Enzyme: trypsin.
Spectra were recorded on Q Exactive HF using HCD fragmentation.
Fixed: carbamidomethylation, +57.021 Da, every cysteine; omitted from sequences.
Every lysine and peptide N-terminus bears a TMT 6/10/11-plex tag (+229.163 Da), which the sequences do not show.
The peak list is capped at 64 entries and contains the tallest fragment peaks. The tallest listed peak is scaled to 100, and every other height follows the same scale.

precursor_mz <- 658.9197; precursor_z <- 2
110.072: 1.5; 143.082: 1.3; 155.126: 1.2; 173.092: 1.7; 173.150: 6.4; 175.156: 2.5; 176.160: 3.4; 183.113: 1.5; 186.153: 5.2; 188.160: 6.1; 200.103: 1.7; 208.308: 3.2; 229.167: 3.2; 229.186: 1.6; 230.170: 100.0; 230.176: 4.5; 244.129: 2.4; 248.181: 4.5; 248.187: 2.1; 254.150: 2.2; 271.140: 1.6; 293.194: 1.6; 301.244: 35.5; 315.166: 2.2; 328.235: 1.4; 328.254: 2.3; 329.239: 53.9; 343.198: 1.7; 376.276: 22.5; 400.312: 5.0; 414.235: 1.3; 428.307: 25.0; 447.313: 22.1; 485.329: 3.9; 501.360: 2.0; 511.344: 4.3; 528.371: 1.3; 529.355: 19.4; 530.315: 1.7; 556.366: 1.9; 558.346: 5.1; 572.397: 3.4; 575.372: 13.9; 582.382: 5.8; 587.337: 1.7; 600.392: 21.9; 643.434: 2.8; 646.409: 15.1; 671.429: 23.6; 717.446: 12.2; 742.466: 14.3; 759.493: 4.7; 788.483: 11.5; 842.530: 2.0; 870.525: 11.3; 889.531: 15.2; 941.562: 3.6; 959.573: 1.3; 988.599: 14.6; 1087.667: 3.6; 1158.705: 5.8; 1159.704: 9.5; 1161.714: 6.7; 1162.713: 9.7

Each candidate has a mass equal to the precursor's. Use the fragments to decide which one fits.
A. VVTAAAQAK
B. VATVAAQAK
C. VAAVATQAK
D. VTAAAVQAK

VVTAAAQAK, option A.

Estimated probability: 0.99
Peak labels:
376.276: y1
447.313: y2
575.372: y3
646.409: y4
717.446: y5
788.483: y6
889.531: y7
988.599: y8
329.239: b1
428.307: b2
529.355: b3
600.392: b4
671.429: b5
742.466: b6
870.525: b7
941.562: b8
558.346: y3-NH3
511.344: b3-H2O
582.382: b4-H2O
301.244: a1
400.312: a2
501.360: a3
572.397: a4
643.434: a5
842.530: a7
143.082: AA internal
173.092: TA internal
200.103: AQ internal
244.129: TAA internal
271.140: AAQ internal
315.166: TAAA internal
343.198: VTAA internal
230.170: cleaved tag